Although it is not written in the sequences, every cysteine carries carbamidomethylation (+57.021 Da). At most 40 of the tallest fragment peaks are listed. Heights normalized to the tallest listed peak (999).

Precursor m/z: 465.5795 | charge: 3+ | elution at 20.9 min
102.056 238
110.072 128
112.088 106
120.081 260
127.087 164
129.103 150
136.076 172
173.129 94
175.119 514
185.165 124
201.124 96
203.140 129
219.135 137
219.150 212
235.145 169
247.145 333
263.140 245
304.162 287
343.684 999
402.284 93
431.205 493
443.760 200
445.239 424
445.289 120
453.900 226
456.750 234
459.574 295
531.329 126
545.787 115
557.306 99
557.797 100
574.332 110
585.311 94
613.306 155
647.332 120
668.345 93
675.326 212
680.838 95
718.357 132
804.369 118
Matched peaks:
102.056  imm E
112.088  imm R-NH3
120.081  imm F
136.076  imm Y
175.119  y1
343.684  y5-NH3²⁺
431.205  b3-NH3
445.289  y3
459.574  p-H2O³⁺
557.306  y4-NH3
574.332  y4
675.326  b5-NH3
804.369  b6-NH3
Top hit: QYRPFEEVK[+43.0058]R - 40%

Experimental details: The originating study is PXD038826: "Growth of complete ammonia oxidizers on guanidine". This one is from Candidatus Nitrospira inopinata. Proteolysis: trypsin. Recorded with HCD fragmentation (instrument: Q Exactive HF).